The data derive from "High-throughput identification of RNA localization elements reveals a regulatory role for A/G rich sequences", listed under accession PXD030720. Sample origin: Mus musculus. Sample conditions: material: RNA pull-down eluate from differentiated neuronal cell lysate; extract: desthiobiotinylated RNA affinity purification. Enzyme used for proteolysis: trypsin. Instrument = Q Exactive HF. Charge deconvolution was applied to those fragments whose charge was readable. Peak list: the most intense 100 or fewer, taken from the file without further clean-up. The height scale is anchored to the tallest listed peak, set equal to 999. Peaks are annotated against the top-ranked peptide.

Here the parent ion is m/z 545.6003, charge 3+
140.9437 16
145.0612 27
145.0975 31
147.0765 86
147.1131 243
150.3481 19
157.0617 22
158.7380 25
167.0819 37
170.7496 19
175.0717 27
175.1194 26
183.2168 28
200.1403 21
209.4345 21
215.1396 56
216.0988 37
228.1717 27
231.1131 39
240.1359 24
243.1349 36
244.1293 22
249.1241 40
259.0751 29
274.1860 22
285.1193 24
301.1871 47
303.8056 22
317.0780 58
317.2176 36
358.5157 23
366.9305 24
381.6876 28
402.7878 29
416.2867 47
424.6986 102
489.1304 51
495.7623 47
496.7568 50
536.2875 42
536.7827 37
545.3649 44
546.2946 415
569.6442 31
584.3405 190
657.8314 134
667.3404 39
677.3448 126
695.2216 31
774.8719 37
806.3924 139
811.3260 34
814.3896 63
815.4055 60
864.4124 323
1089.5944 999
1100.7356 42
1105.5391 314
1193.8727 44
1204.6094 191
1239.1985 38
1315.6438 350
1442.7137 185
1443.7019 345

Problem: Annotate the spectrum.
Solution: a_2 at 147.0765 | y_1 at 147.1131 | b_2-H2O at 157.0617 | b_2 at 175.0717 | y_2-H2O at 228.1717 | b_3-H2O at 285.1193 | y_3 at 317.2176 | y_4 at 416.2867 | y_9++ at 495.7623 | y_12-H2O++ at 657.8314 | y_10 at 1105.5391 | y_11 at 1204.6094 | y_12-NH3 at 1315.6438 | y_13-H2O at 1442.7137 | y_13-NH3 at 1443.7019

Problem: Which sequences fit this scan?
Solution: SSQQVDDESKDVAVK
Assignment confidence: 99%

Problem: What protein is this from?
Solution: S1 RNA-binding domain-containing protein 1 (Srbd1, Q497V5), residues 70 to 84.

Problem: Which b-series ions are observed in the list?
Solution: b2.

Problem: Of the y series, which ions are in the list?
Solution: y1, y3, y4, y9, y10 and y11.

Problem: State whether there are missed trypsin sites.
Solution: After K10; 1 in total.